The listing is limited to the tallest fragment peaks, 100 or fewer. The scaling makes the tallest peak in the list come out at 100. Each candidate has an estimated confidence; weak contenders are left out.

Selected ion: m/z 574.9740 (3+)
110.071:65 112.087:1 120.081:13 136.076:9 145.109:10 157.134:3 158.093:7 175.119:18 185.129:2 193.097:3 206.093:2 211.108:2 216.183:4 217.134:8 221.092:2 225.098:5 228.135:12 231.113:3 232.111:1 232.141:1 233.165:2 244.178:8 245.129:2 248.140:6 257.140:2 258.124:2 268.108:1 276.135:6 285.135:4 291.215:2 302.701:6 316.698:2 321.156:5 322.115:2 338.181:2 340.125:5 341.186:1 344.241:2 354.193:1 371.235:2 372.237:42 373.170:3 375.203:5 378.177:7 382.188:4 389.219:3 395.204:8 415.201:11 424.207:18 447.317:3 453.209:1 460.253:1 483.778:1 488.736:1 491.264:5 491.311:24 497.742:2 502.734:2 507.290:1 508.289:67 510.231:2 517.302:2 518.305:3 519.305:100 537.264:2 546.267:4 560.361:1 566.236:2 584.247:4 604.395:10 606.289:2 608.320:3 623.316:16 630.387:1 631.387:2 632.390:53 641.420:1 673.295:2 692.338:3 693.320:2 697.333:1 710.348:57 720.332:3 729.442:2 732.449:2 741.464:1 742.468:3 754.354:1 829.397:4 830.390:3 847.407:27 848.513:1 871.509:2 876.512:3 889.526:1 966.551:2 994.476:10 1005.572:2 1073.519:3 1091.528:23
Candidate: [+144.1021]-VQFIPFHSDLGYR
Match probability: 99%
Mods: an iTRAQ 4-plex tag on the N-terminus; Elemental formula: C79[13C]3H119N20[15N]O20; Monoisotopic mass: 1721.9011 Da; Intensity explained: 89%; Cleavages seen: 12 of 12; Source protein: Lysophosphatidylserine lipase ABHD12 (Abhd12, Q99LR1); Position in protein: 359-371; Species: Mus musculus; Neutral mass: 1721.900 Da; Residues the ladder does not order: none
Fragment ions: 175.119 [y1], 338.181 [y2], 395.204 [y3], 508.289 [y4], 623.316 [y5], 710.348 [y6], 847.407 [y7], 424.207 [y7^2], 994.476 [y8], 497.742 [y8^2], 1091.528 [y9], 546.267 [y9^2], 244.178 [b1], 372.237 [b2], 519.305 [b3], 632.390 [b4], 729.442 [b5], 876.512 [b6], 507.290 [b7^2], 608.320 [b9^2], 158.093 [y1-17], 321.156 [y2-17], 378.177 [y3-17], 491.264 [y4-17], 606.289 [y5-17], 692.338 [y6-18], 693.320 [y6-17], 829.397 [y7-18], 415.201 [y7-18^2], 488.736 [y8-18^2], 1073.519 [y9-18], 537.264 [y9-18^2], 216.183 [a1], 344.241 [a2], 491.311 [a3], 604.395 [a4], 848.513 [a6], 193.097 [int(GY-28)], 217.134 [int(PF-28)], 221.092 [int(GY)], 225.098 [int(HS)], 245.129 [int(PF)], 248.140 [int(QF-28)], 257.140 [int(FH-28)], 276.135 [int(QF)], 285.135 [int(FH)], 322.115 [int(HSD-18)], 340.125 [int(HSD)], 373.170 [int(SDLG)], 382.188 [int(PFH)], 389.219 [int(QFI)], 453.209 [int(HSDL)], 584.247 [int(PFHSD)], 697.333 [int(PFHSDL)], 110.071 [H immonium], 112.087 [R-17 immonium], 120.081 [F immonium], 136.076 [Y immonium], 145.109 [cleaved tag]

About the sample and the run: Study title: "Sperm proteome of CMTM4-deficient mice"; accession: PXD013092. The biological source of the sample is Mus musculus. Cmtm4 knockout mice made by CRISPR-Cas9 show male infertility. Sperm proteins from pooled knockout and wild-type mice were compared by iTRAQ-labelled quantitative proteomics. Sample conditions: material: sperm; itraq mix: Cmtm4 knockout and wild type. Digestion of the proteins employed trypsin. The peptides were measured on Q Exactive.